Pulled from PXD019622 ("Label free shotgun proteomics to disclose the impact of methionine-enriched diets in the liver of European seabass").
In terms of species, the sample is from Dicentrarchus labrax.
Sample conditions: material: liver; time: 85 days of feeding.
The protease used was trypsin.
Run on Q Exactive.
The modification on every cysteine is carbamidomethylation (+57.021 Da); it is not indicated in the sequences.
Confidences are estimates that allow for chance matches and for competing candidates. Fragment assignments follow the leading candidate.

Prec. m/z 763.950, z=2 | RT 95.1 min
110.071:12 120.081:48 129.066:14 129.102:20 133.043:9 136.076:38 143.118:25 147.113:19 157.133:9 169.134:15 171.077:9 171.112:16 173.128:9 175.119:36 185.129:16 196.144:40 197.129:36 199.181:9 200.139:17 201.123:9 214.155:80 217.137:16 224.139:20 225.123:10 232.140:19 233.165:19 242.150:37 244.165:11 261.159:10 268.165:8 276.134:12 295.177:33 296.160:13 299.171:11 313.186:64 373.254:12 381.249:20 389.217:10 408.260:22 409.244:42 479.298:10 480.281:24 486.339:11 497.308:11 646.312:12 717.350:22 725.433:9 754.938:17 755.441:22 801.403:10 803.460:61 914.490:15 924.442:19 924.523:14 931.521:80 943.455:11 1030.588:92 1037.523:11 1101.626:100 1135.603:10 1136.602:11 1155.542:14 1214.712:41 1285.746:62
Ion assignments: 175.12 -> y1, 373.25 -> y3, 486.34 -> y4, 803.46 -> y7, 931.52 -> y8, 1030.59 -> y9, 1101.63 -> y10, 1214.71 -> y11, 1285.75 -> y12, 242.15 -> b2, 313.19 -> b3, 497.31 -> b5, 914.49 -> y8-NH3, 224.14 -> b2-H2O, 225.12 -> b2-NH3, 295.18 -> b3-H2O, 296.16 -> b3-NH3, 408.26 -> b4-H2O, 409.24 -> b4-NH3, 479.30 -> b5-H2O, 480.28 -> b5-NH3, 214.16 -> a2, 754.94 -> p-H2O++, 755.44 -> p-NH3++, 143.12 -> int AV-CO, 157.13 -> int IA-CO, 171.11 -> int AV, 185.13 -> int IA, 299.17 -> int AVQ
Match: QIALAVQSTELVVR, confident, 99%
Modified residues: none; Formula: C67H119N19O21; Theoretical neutral mass: 1525.8828 Da; Species: Dicentrarchus labrax